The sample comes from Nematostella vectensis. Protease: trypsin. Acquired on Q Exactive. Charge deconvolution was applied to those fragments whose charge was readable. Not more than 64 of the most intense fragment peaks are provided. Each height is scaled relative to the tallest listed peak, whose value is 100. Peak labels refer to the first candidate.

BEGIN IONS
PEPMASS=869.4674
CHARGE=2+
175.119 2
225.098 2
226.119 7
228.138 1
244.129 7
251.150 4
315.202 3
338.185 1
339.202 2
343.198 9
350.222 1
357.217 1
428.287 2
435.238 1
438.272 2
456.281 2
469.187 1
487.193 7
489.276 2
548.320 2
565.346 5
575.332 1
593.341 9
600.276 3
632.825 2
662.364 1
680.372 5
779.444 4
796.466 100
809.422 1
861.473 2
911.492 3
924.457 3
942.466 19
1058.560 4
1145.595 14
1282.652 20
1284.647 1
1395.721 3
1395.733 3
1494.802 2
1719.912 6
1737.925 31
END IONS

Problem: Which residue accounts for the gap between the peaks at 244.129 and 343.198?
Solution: Delta = 99.069; match: valine (V) (residue mass 99.068).

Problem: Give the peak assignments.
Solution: 796.47: y7, 1737.93: precursor, 1282.65: y11, 942.47: b9, 1145.60: y10, 593.34: b6, 343.20: b4, 487.19: HSFD internal, 226.12: b3-H2O, 244.13: b3, 680.37: b7, 565.35: a6, 1058.56: y9, 779.44: y7-NH3, 251.15: LH internal, 315.20: a4, 911.49: y8, 924.46: b9-H2O, 1395.73: y12, 1494.80: y13, 428.29: a5, 438.27: b5-H2O, 456.28: b5, 632.83: y11-H2O++, 175.12: y1, 225.10: HS internal, 489.28: y4, 575.33: b6-H2O, 338.19: LHS internal, 662.36: b7-H2O, 809.42: b8-H2O

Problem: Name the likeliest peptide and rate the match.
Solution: GSVVLHSFDPPITNVR - almost certain, 99%

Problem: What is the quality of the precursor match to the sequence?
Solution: From the calculated m/z, 869.4678, an error of -0.4 ppm follows.

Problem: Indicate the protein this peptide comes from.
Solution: Uncharacterized protein (NEMVEDRAFT_v1g247592, A7SV43), residues 1083 to 1098; number of other genes with the same peptide: 1.

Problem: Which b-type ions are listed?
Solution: b3, b4, b5, b6, b7 and b9.